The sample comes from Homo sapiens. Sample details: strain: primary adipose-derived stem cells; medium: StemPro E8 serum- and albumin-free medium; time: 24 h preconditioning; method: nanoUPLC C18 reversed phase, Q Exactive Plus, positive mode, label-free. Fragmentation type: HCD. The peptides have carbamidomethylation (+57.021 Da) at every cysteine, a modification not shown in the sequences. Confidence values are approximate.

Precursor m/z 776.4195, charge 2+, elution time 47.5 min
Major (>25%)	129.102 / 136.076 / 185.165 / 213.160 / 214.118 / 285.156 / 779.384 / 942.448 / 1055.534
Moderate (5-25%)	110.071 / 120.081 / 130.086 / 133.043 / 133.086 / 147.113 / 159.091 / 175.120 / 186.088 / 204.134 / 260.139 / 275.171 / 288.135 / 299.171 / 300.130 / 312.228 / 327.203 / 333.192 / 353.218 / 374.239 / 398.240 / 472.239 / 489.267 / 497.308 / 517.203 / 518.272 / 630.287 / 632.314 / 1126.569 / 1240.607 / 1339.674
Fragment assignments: imm. F at 120.08, y_1-H2O at 129.10, y_1-NH3 at 130.09, imm. Y at 136.08, y_1 at 147.11, imm. W at 159.09, a_2 at 185.17, int NA at 186.09, b_2 at 213.16, int VN at 214.12, int VNA at 285.16, int NAL at 299.17, int NGQ at 300.13, b_3 at 312.23, int LVN at 327.20, y_2 at 333.19, int LVNA at 398.24, b_5 at 497.31, y_4 at 518.27, y_5 at 632.31, y_6 at 779.38, y_7 at 942.45, y_8 at 1055.53, y_9 at 1126.57, y_10 at 1240.61, y_11 at 1339.67
Call: VLVNALYFNGQWK (firm, 99%)
Mods: none; Formula: C75H110N18O18; Calculated monoisotopic mass: 1550.8245 Da; Mass error: -0.1 ppm; Protein match: Plasminogen activator inhibitor 1 (SERPINE1, P05121); Precursor neutral mass: 1550.824 Da